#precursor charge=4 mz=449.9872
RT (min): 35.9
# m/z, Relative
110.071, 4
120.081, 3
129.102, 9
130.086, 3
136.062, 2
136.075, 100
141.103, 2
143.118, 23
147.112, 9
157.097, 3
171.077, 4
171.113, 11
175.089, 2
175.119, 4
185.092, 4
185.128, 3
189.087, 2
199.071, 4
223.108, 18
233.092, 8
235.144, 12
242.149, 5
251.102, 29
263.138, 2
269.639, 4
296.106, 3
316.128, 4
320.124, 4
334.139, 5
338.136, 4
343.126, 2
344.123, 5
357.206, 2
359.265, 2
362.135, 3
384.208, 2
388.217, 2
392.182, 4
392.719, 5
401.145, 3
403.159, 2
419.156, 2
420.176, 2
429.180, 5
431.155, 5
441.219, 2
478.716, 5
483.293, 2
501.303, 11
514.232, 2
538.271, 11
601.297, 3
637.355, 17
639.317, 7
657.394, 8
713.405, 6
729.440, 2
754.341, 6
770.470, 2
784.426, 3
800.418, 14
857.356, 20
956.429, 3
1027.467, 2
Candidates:
  KTTGLVGLAVCDTPHER (near certain)
Modified residues: none
Molecular formula: C76H129N23O25S
Precursor error: -3.0 ppm
Backbone bonds with an ion: 11 of 16
Protein: NADH dehydrogenase [ubiquinone] 1 alpha subcomplex subunit 5 (Ndufa5, Q9CPP6)
Protein's organism: Mus musculus
Measured neutral mass: 1795.920 Da
Order not shown by the fragments: K1-G4, V6-G7, H15-E16
Labelled peaks: [(110.07, "Imm-H"), (157.10, "b3-H2O++"), (175.12, "y1"), (242.15, "b5-H2O++"), (269.64, "y4++"), (388.22, "b4"), (419.16, "int. VCDT"), (420.18, "y7-H2O++"), (429.18, "y7++"), (441.22, "y3"), (478.72, "y8++"), (483.29, "b5-H2O"), (501.30, "b5"), (514.23, "y9++"), (538.27, "y4"), (639.32, "y5"), (657.39, "b7"), (754.34, "y6"), (770.47, "b8"), (857.36, "y7"), (956.43, "y8"), (1027.47, "y9")]

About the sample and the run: Species listed for the study: Homo sapiens and Mus musculus. Sample details: strain: C57BL/6; material: cerebellum; genotype: wild type; extract: whole tissue lysate (8 M urea); method: Orbitrap Exploris 480. Cleavage enzyme: trypsin. Precursor fragmentation: HCD.